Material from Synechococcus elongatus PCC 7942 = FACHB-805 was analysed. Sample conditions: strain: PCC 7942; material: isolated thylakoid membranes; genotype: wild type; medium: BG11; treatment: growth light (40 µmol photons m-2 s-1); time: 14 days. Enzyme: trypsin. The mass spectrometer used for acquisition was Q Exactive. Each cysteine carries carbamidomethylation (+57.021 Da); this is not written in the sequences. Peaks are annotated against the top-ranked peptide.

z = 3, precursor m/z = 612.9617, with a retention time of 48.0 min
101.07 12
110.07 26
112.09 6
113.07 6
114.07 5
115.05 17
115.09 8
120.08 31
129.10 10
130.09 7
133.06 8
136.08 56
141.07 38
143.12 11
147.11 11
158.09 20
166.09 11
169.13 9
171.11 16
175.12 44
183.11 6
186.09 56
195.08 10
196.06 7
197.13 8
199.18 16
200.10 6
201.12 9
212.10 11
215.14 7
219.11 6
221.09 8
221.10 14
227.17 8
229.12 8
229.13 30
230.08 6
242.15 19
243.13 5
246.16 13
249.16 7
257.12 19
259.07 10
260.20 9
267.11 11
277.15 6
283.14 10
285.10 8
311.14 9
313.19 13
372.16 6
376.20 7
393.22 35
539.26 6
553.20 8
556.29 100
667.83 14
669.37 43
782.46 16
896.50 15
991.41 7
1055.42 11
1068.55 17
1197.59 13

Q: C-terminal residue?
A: That is arginine (R).

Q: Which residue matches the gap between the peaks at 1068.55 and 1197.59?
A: The observed gap, 129.04, agrees with the residue mass of glutamate (E), 129.04.

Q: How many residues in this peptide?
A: A total of 17 residues.

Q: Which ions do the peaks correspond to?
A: 175.12 y1+, 246.16 y2+, 393.22 y3+, 556.29 y4+, 669.37 y5+, 782.46 y6+, 896.50 y7+, 1068.55 y9+, 1197.59 y10+, 667.83 y11++, 115.05 b2+, 186.09 b3+, 257.12 b4+, 1055.42 b11+, 229.13 y2-NH3+, 376.20 y3-NH3+, 539.26 y4-NH3+, 991.41 b11-CH4SO+, 158.09 a3+, 143.12 int AV-CO, 171.11 int AV, 199.18 int LL-CO, 200.10 int GAA, 219.11 int FA, 227.17 int LL, 230.08 int DN, 242.15 int AAV, 249.16 int LY-CO, 267.11 int HE, 277.15 int LY, 283.14 int YF-CO, 285.10 int M[Oxidation]H, 311.14 int YF, 110.07 immonium H, 112.09 immonium R-NH3, 120.08 immonium F, 136.08 immonium Y

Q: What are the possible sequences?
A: GGAAVM[Oxidation]HEGDNLLYFAR - 0.99